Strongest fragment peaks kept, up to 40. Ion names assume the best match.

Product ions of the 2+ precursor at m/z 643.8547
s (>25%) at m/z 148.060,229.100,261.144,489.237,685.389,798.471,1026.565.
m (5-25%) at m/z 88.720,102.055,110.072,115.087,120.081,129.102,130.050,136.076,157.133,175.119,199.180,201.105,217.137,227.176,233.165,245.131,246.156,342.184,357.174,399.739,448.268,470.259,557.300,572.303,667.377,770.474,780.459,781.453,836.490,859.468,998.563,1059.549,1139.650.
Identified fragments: {"102.055": "E immonium", "130.050": "y1-18", "148.060": "y1", "199.180": "int LL-28", "201.105": "int PM-28", "217.137": "int MI-28", "227.176": "int LL", "229.100": "int PM", "245.131": "int MI", "261.144": "y2", "342.184": "int LPM", "357.174": "int IDQ", "399.739": "b7^2", "448.268": "b8^2", "470.259": "int IDQL", "489.237": "y4", "572.303": "b5", "667.377": "b6-18", "685.389": "b6", "770.474": "a7", "780.459": "b7-18", "798.471": "b7", "998.563": "a9", "1026.565": "b9", "1139.650": "b10"}
Potential peptides:
1. KSIDQLLPMIE, probability 99%
Modified residues: none; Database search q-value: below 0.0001; Order not shown by the fragments: K1-Q5

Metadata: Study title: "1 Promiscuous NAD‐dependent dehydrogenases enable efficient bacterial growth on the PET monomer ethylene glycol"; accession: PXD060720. The biological source of the sample is Paracoccus denitrificans SD1. Conditions of this sample: material: cells. The protease here was trypsin. Spectra were recorded on Orbitrap Exploris 480 using HCD fragmentation.